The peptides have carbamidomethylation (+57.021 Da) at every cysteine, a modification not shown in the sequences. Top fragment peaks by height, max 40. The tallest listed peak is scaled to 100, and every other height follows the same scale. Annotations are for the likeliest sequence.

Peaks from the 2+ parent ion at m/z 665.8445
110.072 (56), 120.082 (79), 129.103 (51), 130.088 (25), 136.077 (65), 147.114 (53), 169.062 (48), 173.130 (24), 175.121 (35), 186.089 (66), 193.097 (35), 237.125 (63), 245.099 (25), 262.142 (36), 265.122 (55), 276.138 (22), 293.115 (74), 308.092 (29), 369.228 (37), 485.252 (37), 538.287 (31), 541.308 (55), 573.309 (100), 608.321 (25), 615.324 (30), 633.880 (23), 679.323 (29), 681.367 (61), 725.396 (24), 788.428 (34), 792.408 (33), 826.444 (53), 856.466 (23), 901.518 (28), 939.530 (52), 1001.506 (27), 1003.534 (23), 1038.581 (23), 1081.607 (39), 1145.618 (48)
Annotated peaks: 147.114 y1, 262.142 y2, 538.287 y4, 788.428 y6, 901.518 y7, 1145.618 y9, 573.309 y9²⁺, 186.089 b2, 129.103 y1-H2O, 130.088 y1-NH3, 1081.607 y9-CH4SO, 541.308 y9-CH4SO²⁺, 169.062 b2-NH3, 110.072 imm(H), 136.077 imm(Y)
Match: GQPM(ox)IHIYLDK [90%]; GQP(ox)MIHIYLDK [5%]
Mods: oxidation on M4 | Elemental formula: C60H95N15O17S | Calculated monoisotopic mass: 1329.6751 Da | Intensity explained: 44% | Bond coverage: 6 of 10 | Source protein: RNA-binding protein EWS (EWSR1, Q01844) | Position in protein: 394-404 | Species: Homo sapiens | Termini: one end was not made by the enzyme | Order not shown by the fragments: G1-Q2, P3-M4, H6-I7, Y8-L9

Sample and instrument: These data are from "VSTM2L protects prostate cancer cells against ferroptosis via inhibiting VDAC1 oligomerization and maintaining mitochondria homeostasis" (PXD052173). The sample under study is from Homo sapiens. Conditions of this sample: strain: LNCaP; material: cells; health: prostate cancer; genotype: overexpression of Flag-VDAC1; treatment: anti-Flag pull-down of VDAC1; extract: anti-Flag immunoprecipitate, gel bands. Proteins were digested with trypsin. MS2 spectra: HCD, acquired on Q Exactive HF.